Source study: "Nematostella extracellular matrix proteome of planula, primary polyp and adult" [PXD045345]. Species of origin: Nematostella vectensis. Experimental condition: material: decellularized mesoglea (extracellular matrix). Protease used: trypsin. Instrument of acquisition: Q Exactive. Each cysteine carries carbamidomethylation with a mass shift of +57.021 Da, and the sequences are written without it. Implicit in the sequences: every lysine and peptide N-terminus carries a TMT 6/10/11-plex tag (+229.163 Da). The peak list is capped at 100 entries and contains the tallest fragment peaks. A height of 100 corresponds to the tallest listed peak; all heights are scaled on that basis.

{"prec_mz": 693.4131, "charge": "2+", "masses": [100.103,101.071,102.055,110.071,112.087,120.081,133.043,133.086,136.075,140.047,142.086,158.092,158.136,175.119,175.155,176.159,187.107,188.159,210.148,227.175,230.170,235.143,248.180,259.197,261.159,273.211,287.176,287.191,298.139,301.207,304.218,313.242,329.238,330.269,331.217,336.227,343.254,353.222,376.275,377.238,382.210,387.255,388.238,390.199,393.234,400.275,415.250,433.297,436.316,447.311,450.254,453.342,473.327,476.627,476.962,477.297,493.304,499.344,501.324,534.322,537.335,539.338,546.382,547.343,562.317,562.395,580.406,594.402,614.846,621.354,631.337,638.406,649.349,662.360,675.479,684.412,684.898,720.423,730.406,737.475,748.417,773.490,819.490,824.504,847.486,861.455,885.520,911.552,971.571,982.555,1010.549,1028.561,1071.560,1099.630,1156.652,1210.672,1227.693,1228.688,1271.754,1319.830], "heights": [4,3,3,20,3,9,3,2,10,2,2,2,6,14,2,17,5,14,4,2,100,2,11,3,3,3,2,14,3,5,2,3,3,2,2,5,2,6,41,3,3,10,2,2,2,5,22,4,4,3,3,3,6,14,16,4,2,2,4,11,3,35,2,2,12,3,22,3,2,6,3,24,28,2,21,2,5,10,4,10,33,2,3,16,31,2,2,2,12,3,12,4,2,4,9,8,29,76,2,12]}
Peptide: GQFSVVYK - 99%
Molecular formula: C60[13C]8H106N12[15N]2O16 | Precursor mass error: -0.3 ppm | Share of listed intensity explained: 51% | Protein match: NEK6-subfamily protein kinase (NEMVEDRAFT_v1g125185, A7SNS0) | Protein's organism: Nematostella vectensis | Order not fixed by the main ion series: none
Ions assigned: Q immonium = 101.071; F immonium = 120.081; Y immonium = 136.075; cleaved tag = 230.170; a1 = 259.197; b1 = 287.191; y1 = 376.275; a2 = 387.255; b2 = 415.250; a3 = 534.322; y2 = 539.338; b3 = 562.317; a4 = 621.354; b4-H2O = 631.337; y3 = 638.406; b4 = 649.349; parent-H2O^2+ = 684.412; parent-NH3^2+ = 684.898; a5 = 720.423; b5-H2O = 730.406; y4 = 737.475; b5 = 748.417; a6 = 819.490; y5 = 824.504; b6 = 847.486; y6 = 971.571; a7 = 982.555; b7 = 1010.549; y7 = 1099.630